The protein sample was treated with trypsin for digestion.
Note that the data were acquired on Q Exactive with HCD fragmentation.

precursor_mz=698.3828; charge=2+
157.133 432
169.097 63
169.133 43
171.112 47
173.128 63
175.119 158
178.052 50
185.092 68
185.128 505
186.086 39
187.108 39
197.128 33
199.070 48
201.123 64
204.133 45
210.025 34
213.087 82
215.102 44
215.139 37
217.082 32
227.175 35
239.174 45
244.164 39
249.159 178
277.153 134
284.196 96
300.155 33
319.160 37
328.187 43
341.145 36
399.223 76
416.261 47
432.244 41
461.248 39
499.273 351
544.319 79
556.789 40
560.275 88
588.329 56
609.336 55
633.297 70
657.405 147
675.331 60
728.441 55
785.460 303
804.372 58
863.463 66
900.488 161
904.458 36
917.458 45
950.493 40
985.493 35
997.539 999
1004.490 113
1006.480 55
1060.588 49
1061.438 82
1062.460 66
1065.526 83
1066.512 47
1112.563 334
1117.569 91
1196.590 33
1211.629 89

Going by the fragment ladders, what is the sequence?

Precursor m/z 698.3828 at 2+ works out to 1394.751 Da neutral mass.

y ladder (C-terminus first), start = water + proton (19.018):
y1 175.119: +156.101 = R
y3 416.261: +241.142 = a gap that fits L/I + Q (order open)
y4 544.319: +128.058 = Q
y5 657.405: +113.086 = L/I
y6 728.441: +71.036 = A
y7 785.460: +57.019 = G
y8 900.488: +115.028 = D
y9 997.539: +97.051 = P
y10 1112.563: +115.024 = D
y11 1211.629: +99.066 = V
Difference between MH+ and the last y ion: 184.13 = a gap that fits A + L/I (order open)

The b ions, taken from the N-terminus, build up from a proton (1.007):
b2 185.128: +184.121 = a gap that fits A + L/I (order open)
b3 284.196: +99.068 = V
b4 399.223: +115.027 = D

Combined: {184.121}VDPDGALQ{241.142}R. These steps give only the mass of each gap. Mass does not tell L from I, so L stands for either.

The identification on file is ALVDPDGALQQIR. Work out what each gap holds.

184.121: AL, 184.121 by calculation
241.142: QI, 241.143 by calculation
Its calculated mass is 1394.752 Da, and the precursor gives 1394.751.

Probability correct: 0.99
Peak annotations:
157.133 → a2
175.119 → y1
185.092 → internal DP-CO
185.128 → b2
187.108 → internal VD-CO
213.087 → internal DP
215.102 → internal VD
284.196 → b3
328.187 → internal LVD
341.145 → internal PDGA
399.223 → b4
416.261 → y3
499.273 → y9++
544.319 → y4
556.789 → y10++
657.405 → y5
728.441 → y6
785.460 → y7
900.488 → y8
997.539 → y9
1112.563 → y10
1211.629 → y11
Probable second peptide in the scan: IYLSLEGVDQEK/2 at m/z 697.36, with b2 277.153, y6 675.331, y7 804.372, y8 917.458, y9 1004.490, y10 1117.569